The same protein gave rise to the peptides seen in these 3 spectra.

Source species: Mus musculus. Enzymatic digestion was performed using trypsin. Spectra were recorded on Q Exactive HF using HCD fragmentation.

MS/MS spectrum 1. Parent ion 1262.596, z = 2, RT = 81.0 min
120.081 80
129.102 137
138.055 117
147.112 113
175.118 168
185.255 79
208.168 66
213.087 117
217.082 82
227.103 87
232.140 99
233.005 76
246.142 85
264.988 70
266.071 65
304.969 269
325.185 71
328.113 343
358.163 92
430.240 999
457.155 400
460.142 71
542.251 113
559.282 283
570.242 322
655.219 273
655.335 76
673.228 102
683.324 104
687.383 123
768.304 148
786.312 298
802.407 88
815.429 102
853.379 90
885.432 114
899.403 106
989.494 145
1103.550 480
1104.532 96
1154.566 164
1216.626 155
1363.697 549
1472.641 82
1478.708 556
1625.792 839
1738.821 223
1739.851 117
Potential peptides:
- SEPDDELLFDFLNSSQKEPTGR (0.99)
Fragment annotation: 430.24 y4; 1625.79 y14; 1478.71 y13; 1363.70 y12; 1103.55 y10; 457.16 internal EPDD; 328.11 internal PDD; 570.24 internal PDDEL; 786.31 b7; 559.28 y5; 655.22 b6-H2O; 175.12 y1; 1154.57 y20^2+; 1216.63 y11; 768.30 b7-H2O; 989.49 y9; 687.38 y6; 213.09 internal PD; 885.43 y8-NH3; 542.25 y5-NH3; 899.40 b8; 683.32 internal PDDELL; 673.23 b6; 815.43 y7; 232.14 y2; 227.10 internal EP; 217.08 b2; 120.08 imm F

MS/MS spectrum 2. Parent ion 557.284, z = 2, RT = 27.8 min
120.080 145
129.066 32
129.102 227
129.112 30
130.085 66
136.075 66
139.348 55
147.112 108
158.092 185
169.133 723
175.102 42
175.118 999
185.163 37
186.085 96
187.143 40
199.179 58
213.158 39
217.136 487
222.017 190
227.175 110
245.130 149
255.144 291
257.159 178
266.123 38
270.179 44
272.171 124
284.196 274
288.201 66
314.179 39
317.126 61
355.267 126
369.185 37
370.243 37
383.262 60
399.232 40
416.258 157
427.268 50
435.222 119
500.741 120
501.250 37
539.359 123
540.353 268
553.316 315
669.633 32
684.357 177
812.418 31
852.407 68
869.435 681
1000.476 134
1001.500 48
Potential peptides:
- LMGQMHQLR (0.99)
Fragment annotation: 175.12 y1; 869.44 y7; 217.14 a2; 553.32 y4; 158.09 y1-NH3; 684.36 y5; 416.26 y3; 245.13 b2; 1000.48 y8; 500.74 y8^2+; 435.22 y7^2+; 186.09 internal GQ; 852.41 y7-NH3; 288.20 y2; 317.13 internal MGQ; 399.23 y3-NH3; 266.12 internal HQ; 812.42 y6; 129.11 imm R

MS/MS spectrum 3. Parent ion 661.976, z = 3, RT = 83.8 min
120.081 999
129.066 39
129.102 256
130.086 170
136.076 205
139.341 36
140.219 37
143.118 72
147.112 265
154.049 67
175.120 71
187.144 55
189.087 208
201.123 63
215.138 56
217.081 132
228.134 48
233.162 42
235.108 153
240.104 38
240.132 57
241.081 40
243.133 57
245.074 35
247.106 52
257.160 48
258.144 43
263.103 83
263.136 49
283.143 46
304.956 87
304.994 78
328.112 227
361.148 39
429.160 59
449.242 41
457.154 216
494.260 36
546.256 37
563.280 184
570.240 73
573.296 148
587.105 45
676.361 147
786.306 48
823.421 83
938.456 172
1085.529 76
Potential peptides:
- SEPDDELLFDFLNSSQK (0.99)
Fragment annotation: 120.08 imm F; 147.11 y1; 129.10 y1-H2O; 328.11 internal PDD; 457.15 internal EPDD; 189.09 a2; 563.28 y5; 938.46 y8; 130.09 y1-NH3; 235.11 internal FD-CO; 676.36 y6; 217.08 b2; 263.10 internal FD; 823.42 y7; 1085.53 y9; 570.24 internal PDDEL; 429.16 b4; 243.13 internal EL; 215.14 internal EL-CO; 228.13 internal LN; 257.16 y2-H2O; 786.31 b7; 258.14 y2-NH3; 449.24 y4; 546.26 y5-NH3; 245.07 internal DE

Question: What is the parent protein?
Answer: Golgin subfamily A member 5 (Golga5, Q9QYE6).

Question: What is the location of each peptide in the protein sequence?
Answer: SEPDDELLFDFLNSSQK (116-132), SEPDDELLFDFLNSSQKEPTGR (116-137), LMGQMHQLR (483-491).

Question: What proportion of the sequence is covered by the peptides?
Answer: 31 of 729 residues; coverage 4%.